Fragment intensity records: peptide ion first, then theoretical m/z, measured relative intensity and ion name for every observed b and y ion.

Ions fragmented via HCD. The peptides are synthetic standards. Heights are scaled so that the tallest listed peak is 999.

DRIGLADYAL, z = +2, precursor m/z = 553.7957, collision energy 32
132.102|210 "y(1)"
203.139|140 "y(2)"
272.135|20 "b(2)"
371.198|20 "b(7)++"
442.241|10 "b(4)"
452.730|10 "b(8)++"
555.325|60 "b(5)"
626.362|100 "b(6)"
741.389|999 "b(7)"
904.452|440 "b(8)"
975.489|220 "b(9)"

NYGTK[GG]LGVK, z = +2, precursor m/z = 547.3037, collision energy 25
147.113|110 "y(1)"
246.181|20 "y(2)"
278.114|270 "b(2)"
303.203|80 "y(3)"
335.135|60 "b(3)"
408.751|50 "y(7)++"
416.287|100 "y(4)"
436.183|30 "b(4)"
490.282|400 "y(8)++"
658.425|100 "y(5)"
678.321|30 "b(5)"
759.472|170 "y(6)"
791.405|150 "b(6)"
816.494|999 "y(7)"
947.495|80 "b(8)"
979.557|50 "y(8)"

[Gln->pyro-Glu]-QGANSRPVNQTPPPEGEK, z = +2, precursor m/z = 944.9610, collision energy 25
147.113|80 "y(1)"
276.155|30 "y(2)"
333.177|260 "y(3)"
559.272|70 "y(5)"
568.776|30 "b(11)++"
597.274|140 "b(6)"
656.325|190 "y(6)"
724.878|20 "y(13)++"
753.378|999 "y(7)"
768.394|40 "y(14)++"
793.395|70 "b(8)"
854.425|60 "y(8)"
860.934|20 "y(16)++"
907.438|50 "b(9)"
1035.497|90 "b(10)"
1136.544|849 "b(11)"
1233.597|20 "b(12)"
1292.648|70 "y(12)"
1556.745|80 "b(15)"
1742.809|40 "b(17)"

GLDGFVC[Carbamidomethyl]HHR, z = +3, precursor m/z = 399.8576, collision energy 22
171.113|120 "b(2)"
175.119|30 "y(1)"
286.140|20 "b(3)"
305.137|20 "y(4)++"
312.178|40 "y(2)"
354.672|50 "y(5)++"
428.206|50 "y(6)++"
449.237|30 "y(3)"
456.716|260 "y(7)++"
514.230|999 "y(8)++"
609.267|70 "y(4)"
708.336|40 "y(5)"

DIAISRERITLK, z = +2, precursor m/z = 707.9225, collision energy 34
147.113|368 "y(1)"
229.118|315 "b(2)"
260.197|140 "y(2)"
300.155|315 "b(3)"
361.245|70 "y(3)"
413.239|35 "b(4)"
471.262|105 "b(8)++"
474.329|35 "y(4)"
558.348|35 "y(9)++"
578.328|88 "b(10)++"
593.867|53 "y(10)++"
630.430|105 "y(5)"
634.870|158 "b(11)++"
650.409|999 "y(11)++"
656.373|35 "b(6)"
759.472|53 "y(6)"
785.415|70 "b(7)"

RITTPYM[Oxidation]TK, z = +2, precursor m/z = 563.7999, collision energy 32
147.113|569 "y(1)"
248.160|839 "y(2)"
270.192|40 "b(2)"
285.174|180 "b(5)++"
366.706|50 "b(6)++"
371.240|50 "b(3)"
395.196|220 "y(3)"
440.223|140 "b(7)++"
472.288|589 "b(4)"
490.747|40 "b(8)++"
558.259|30 "y(4)"
569.341|30 "b(5)"
655.312|190 "y(5)"
732.404|999 "b(6)"
756.360|40 "y(6)"
857.407|70 "y(7)"
879.439|549 "b(7)"
970.491|70 "y(8)"
980.487|220 "b(8)"

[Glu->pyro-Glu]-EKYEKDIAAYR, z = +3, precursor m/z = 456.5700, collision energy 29
175.119|80 "y(1)"
205.113|10 "y(3)++"
240.134|230 "b(2)"
240.632|40 "y(4)++"
297.174|30 "y(5)++"
330.671|10 "b(5)++"
338.182|160 "y(2)"
388.185|380 "b(6)++"
403.198|90 "b(3)"
409.219|609 "y(3)"
418.735|110 "y(7)++"
444.727|110 "b(7)++"
480.257|999 "y(4)"
483.256|50 "y(8)++"
532.240|70 "b(4)"
564.788|140 "y(9)++"
593.341|150 "y(5)"
660.335|40 "b(5)"
708.367|100 "y(6)"
775.362|110 "b(6)"
836.462|20 "y(7)"
888.446|20 "b(7)"

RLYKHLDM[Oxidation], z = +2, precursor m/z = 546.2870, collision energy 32
166.053|509 "y(1)"
270.192|60 "b(2)"
281.080|450 "y(2)"
349.708|150 "b(5)++"
394.164|120 "y(3)"
406.250|629 "b(6)++"
433.256|140 "b(3)"
463.764|999 "b(7)++"
531.223|200 "y(4)"
561.351|609 "b(4)"
659.318|40 "y(5)"
698.410|490 "b(5)"
811.494|300 "b(6)"
926.521|160 "b(7)"
935.466|40 "y(7)"

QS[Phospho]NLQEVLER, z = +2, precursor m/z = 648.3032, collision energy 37
175.119|729 "y(1)"
304.162|240 "y(2)"
417.246|519 "y(3)"
516.314|629 "y(4)"
645.357|919 "y(5)"
773.415|999 "y(6)"
886.499|270 "y(7)"
1000.542|180 "y(8)"

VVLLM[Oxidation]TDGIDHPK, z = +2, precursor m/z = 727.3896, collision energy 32
147.113|210 "y(1)"
199.144|999 "b(2)"
244.166|450 "y(2)"
312.228|579 "b(3)"
381.224|250 "y(3)"
425.312|80 "b(4)"
496.251|130 "y(4)"
515.237|190 "y(9)++"
571.779|190 "y(10)++"
609.336|30 "y(5)"
628.321|200 "y(11)++"
666.357|370 "y(6)"
677.855|40 "y(12)++"
781.384|220 "y(7)"
788.422|20 "b(7)"
882.432|529 "y(8)"
1029.467|440 "y(9)"
1142.551|250 "y(10)"
1210.614|20 "b(11)"
1255.635|180 "y(11)"